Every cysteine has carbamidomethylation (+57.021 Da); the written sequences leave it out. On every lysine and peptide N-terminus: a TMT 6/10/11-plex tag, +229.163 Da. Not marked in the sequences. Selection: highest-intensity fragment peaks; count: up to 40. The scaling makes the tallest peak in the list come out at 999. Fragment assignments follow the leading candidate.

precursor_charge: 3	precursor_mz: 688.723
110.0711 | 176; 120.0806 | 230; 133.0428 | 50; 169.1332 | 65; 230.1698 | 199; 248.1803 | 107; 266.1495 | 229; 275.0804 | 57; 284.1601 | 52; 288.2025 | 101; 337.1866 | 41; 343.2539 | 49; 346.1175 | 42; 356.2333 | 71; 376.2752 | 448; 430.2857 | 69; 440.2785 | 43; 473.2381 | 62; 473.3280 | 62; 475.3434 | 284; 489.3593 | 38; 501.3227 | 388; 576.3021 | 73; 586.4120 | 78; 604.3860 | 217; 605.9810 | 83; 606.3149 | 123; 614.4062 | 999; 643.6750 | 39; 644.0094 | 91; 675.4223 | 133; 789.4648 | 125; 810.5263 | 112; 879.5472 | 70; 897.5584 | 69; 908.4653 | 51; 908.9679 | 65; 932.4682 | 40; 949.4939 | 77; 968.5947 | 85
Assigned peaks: 376.28 -> y1 +K, 475.34 -> y2 +V, 604.39 -> y3 +E, 675.42 -> y4 +A, 789.46 -> y5 +N, 949.49 -> y6 +C, 343.25 -> b1 +L, 430.29 -> b2 +S, 501.32 -> b3 +A, 614.41 -> b4 +I, 810.53 -> b6 +PV, 897.56 -> b7 +S, 968.59 -> b8 +A, 932.47 -> y6-17, 879.55 -> b7-18, 473.33 -> a3, 586.41 -> a4, 266.15 -> internal PVS-18, 275.08 -> internal CN, 284.16 -> internal PVS, 346.12 -> internal CNA, 120.08 -> imm F, 133.04 -> imm C(cam), 230.17 -> whole tag
Sequence: LSAIPVSAFCNAEVK
Confidence in the match: 99%
Elemental formula: C87[13C]8H156N20[15N]2O26S; Calculated monoisotopic mass: 2063.1491 Da; Intensity explained: 77%; Bonds covered: 13 of 14; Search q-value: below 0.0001; Neutral mass: 2063.147 Da; Stretches of unproven order: P5-V6

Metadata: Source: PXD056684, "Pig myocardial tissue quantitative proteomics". Biological source: Sus scrofa domesticus. Recorded for this sample: strain: Large White; material: myocardial tissue. Digestion of the proteins employed trypsin. Data were collected with HCD fragmentation on Orbitrap Fusion.